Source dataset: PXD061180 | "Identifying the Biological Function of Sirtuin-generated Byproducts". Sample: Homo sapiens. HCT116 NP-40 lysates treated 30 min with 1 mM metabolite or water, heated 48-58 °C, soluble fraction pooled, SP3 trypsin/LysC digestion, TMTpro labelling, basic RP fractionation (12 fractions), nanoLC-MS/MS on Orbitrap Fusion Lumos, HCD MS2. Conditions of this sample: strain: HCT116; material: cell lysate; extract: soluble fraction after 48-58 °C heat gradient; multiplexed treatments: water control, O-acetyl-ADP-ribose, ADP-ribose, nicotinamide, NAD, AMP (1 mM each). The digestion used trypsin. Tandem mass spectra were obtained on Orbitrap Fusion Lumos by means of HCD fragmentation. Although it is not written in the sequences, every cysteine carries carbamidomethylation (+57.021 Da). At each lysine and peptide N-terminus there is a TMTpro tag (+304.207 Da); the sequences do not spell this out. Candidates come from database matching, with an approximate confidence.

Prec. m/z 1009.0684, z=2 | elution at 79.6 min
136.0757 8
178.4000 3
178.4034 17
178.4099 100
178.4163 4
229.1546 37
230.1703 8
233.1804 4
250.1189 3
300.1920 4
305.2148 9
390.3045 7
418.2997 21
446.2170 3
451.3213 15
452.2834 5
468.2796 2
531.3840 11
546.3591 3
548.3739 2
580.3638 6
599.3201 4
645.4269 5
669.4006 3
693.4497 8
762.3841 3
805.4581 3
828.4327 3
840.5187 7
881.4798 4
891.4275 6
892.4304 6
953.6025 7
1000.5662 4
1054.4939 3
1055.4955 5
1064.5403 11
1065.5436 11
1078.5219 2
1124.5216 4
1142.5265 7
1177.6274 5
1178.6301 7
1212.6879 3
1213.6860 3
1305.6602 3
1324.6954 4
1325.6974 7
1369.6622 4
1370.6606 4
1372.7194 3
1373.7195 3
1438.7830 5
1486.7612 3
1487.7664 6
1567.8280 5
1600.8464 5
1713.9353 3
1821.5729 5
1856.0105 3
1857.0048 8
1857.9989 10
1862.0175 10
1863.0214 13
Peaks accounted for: y_1 = 451.3213, y_2 = 580.3638, y_3 = 693.4497, y_4 = 840.5187, y_5 = 953.6025, y_8 = 1212.6879, y_9 = 1372.7194, y_10 = 1486.7612, b_1 = 418.2997, b_2 = 531.3840, b_3 = 645.4269, b_4 = 805.4581, b_7 = 1064.5403, b_8 = 1177.6274, b_9 = 1324.6954, a_1 = 390.3045, prec-NH3++ = 1000.5662, cleaved tag = 305.2148, b_7 13C = 1065.5436, y_8 13C = 1213.6860, y_9 13C = 1373.7195, y_10 13C = 1487.7664
Peptide: LINCSGDIFLEK (99%)
Modified residues: only the fixed ones
Formula: C78[13C]14H151N17[15N]4O26S
Monoisotopic mass: 2016.1211 Da
Precursor mass error: +0.6 ppm
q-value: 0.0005
From protein: AP-3 complex subunit mu-1 (AP3M1, Q9Y2T2)
Position in protein: 7-18
Organism: Homo sapiens
Cleavage: one end was not made by the enzyme
Stretches of unproven order: S5-D7